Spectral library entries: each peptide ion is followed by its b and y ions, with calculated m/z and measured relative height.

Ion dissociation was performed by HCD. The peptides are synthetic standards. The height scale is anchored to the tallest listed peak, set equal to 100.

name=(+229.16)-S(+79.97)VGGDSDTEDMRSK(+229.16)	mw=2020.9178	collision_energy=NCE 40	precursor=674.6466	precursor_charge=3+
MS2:
310.208, 2 "y3(2+)" / 375.728, 100 "y4(2+)" / 376.276, 16 "y1" / 397.169, 7 "b1" / 433.242, 9 "y5(2+)" / 463.308, 24 "y2" / 497.763, 1 "y6(2+)" / 548.287, 32 "y7(2+)" / 605.800, 1 "y8(2+)" / 649.316, 17 "y9(2+)" /
725.307, 3 "b5" / 735.341, 1 "y11(2+)" / 750.449, 3 "y4" / 763.851, 7 "y12(2+)" / 813.386, 4 "y13(2+)" / 865.476, 1 "y5" / 927.366, 2 "b7"

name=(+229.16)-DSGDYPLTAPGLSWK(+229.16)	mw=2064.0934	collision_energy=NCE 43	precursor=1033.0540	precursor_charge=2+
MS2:
345.197, 20 "b1" / 376.276, 25 "y1" / 432.229, 6 "b2" / 489.251, 7 "b3" / 562.355, 14 "y2" / 604.278, 100 "b4" / 649.387, 13 "y3" / 762.471, 3 "y4" / 767.341, 22 "b5" / 819.493, 3 "y5" /
864.394, 8 "b6" / 916.545, 22 "y6" / 977.478, 6 "b7" / 987.582, 5 "y7" / 1078.525, 4 "b8" / 1088.630, 2 "y8" / 1149.562, 2 "b9" / 1298.767, 1 "y10"

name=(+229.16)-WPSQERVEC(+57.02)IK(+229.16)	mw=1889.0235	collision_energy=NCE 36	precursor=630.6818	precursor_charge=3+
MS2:
325.199, 1 "y3(2+)" / 376.276, 29 "y1" / 416.250, 45 "b1" / 489.360, 12 "y2" / 507.272, 10 "b6(2+)" / 513.302, 1 "b2" / 517.305, 17 "y6(2+)" / 556.806, 1 "b7(2+)" / 581.826, 2 "y7(2+)" / 600.334, 9 "b3" /
621.327, 10 "b8(2+)" / 645.856, 2 "y8(2+)" / 649.390, 21 "y3" / 689.372, 5 "y9(2+)" / 701.343, 4 "b9(2+)" / 728.393, 10 "b4" / 737.898, 100 "y10(2+)" / 778.433, 18 "y4" / 857.435, 8 "b5" / 877.501, 14 "y5" /
1033.603, 1 "y6" / 1474.789, 4 "y10"

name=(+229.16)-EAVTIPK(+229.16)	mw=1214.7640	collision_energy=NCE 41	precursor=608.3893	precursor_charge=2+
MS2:
359.213, 25 "b1" / 376.276, 10 "y1" / 430.250, 29 "b2" / 473.328, 100 "y2" / 529.318, 25 "b3" / 586.413, 6 "y3" / 630.366, 47 "b4" / 687.460, 8 "y4" / 743.450, 17 "b5" / 786.529, 4 "y5" /
857.566, 3 "y6"

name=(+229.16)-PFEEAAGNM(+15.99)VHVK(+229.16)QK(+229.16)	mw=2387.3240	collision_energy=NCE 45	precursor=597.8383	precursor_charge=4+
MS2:
327.223, 2 "b1" / 366.578, 9 "y5(3+)" / 376.276, 44 "y1" / 431.300, 48 "y3(2+)" / 474.291, 38 "b2" / 480.834, 54 "y4(2+)" / 504.334, 28 "y2" / 549.363, 58 "y5(2+)" / 598.898, 15 "y6(2+)" / 603.334, 65 "b3" /
732.377, 100 "b4" / 803.414, 56 "b5" / 861.592, 15 "y3" / 874.451, 21 "b6" / 931.472, 26 "b7" / 960.661, 9 "y4" / 1045.515, 23 "b8" / 1097.719, 4 "y5"

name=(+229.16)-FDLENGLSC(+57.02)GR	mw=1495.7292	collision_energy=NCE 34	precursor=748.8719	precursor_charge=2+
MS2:
175.119, 31 "y1" / 232.140, 14 "y2" / 377.239, 23 "b1" / 392.171, 9 "y3" / 479.203, 12 "y4" / 492.266, 100 "b2" / 592.287, 5 "y5" / 605.350, 30 "b3" / 649.309, 26 "y6" / 734.392, 44 "b4" /
763.352, 37 "y7" / 848.435, 26 "b5" / 892.394, 15 "y8" / 905.457, 53 "b6" / 1005.478, 77 "y9" / 1018.541, 15 "b7" / 1105.573, 7 "b8" / 1120.505, 25 "y10" / 1265.603, 2 "b9"

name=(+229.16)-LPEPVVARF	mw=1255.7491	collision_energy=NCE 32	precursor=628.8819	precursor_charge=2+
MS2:
166.086, 2 "y1" / 322.187, 2 "y2" / 343.254, 100 "b1" / 344.711, 2 "y6(2+)" / 393.224, 2 "y3" / 440.307, 1 "b2" / 457.758, 2 "y8(2+)" / 492.293, 2 "y4" / 546.342, 21 "b8(2+)" / 569.350, 27 "b3" /
688.414, 33 "y6" / 765.471, 13 "b5" / 817.457, 2 "y7" / 864.539, 6 "b6" / 914.509, 87 "y8" / 935.576, 4 "b7"

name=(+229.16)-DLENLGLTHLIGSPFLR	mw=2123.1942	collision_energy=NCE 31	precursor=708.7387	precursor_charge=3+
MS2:
175.119, 9 "y1" / 345.197, 3 "b1" / 520.306, 34 "y9(2+)" / 532.324, 8 "y4" / 570.830, 15 "y10(2+)" / 587.324, 4 "b3" / 611.835, 80 "b9(2+)" / 619.356, 9 "y5" / 668.377, 68 "b10(2+)" / 676.378, 67 "y6" /
701.367, 17 "b4" / 724.919, 34 "b11(2+)" / 753.430, 10 "b12(2+)" / 789.462, 100 "y7" / 796.946, 4 "b13(2+)" / 814.451, 13 "b5" / 871.472, 33 "b6" / 902.546, 60 "y8" / 919.006, 3 "b15(2+)" / 984.556, 29 "b7" /
1039.605, 24 "y9" / 1085.604, 41 "b8" / 1140.652, 8 "y10"

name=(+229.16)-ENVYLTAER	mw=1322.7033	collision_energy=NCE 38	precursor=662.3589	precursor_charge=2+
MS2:
175.119, 100 "y1" / 304.162, 5 "y2" / 359.213, 28 "b1" / 375.199, 5 "y3" / 473.256, 36 "b2" / 476.246, 8 "y4" / 572.324, 60 "b3" / 589.330, 8 "y5" / 735.387, 47 "b4" / 752.394, 8 "y6" /
848.472, 14 "b5" / 851.462, 5 "y7" / 949.519, 10 "b6" / 965.505, 7 "y8" / 1149.599, 6 "b8"